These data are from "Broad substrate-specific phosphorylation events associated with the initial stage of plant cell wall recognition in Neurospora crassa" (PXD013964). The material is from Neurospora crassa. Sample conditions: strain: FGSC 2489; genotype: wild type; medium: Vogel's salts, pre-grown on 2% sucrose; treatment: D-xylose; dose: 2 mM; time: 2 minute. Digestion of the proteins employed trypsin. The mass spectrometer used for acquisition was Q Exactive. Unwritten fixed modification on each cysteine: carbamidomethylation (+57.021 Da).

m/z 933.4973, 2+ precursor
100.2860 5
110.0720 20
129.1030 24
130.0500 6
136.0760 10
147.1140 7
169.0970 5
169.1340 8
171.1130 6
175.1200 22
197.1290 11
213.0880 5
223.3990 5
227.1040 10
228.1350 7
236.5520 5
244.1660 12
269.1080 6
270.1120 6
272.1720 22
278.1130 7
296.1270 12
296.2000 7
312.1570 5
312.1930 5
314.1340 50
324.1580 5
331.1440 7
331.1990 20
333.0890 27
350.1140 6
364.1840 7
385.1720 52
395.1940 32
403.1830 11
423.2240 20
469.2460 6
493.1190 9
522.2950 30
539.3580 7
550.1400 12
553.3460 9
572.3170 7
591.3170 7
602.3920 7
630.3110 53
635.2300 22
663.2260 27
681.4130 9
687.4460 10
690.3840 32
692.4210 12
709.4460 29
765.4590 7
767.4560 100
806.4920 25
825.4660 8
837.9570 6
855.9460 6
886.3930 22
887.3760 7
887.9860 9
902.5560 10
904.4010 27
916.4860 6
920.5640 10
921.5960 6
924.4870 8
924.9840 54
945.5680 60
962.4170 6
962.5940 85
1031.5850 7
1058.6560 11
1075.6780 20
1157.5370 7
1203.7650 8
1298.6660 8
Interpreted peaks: 175.1200 (y1); 272.1720 (y2); 709.4460 (y6); 962.5940 (y9); 1075.6780 (y10); 1203.7650 (y11); 602.3920 (y11^2); 687.4460 (y13^2); 767.4560 (y14^2); 333.0890 (b3); 493.1190 (b4); 550.1400 (b5); 663.2260 (b6); 904.4010 (b8); 1157.5370 (b11); 692.4210 (y6-NH3); 945.5680 (y9-NH3); 1058.6560 (y10-NH3); 886.3930 (b8-H2O); 887.3760 (b8-NH3); 635.2300 (a6); 924.4870 (parent-H2O^2); 924.9840 (parent-NH3^2); 169.0970 (PA internal); 169.1340 (VP-CO internal); 171.1130 (GI internal); 197.1290 (VP internal); 331.1440 (CGI internal)
Proposed peptides: {"CGDCGIKLPGVPALRPR": "99%"}
Modifications: only the fixed ones
Elemental formula: C79H136N26O22S2
Intensity explained: 50%
Bonds covered: 9 of 16
Source protein: 60S ribosomal protein L34 (NCU07857, Q7RVY8)
Position in protein: 45-61
Taxon: Neurospora crassa
Order not fixed by the main ion series: C1-D3, P9-V11, P12-R15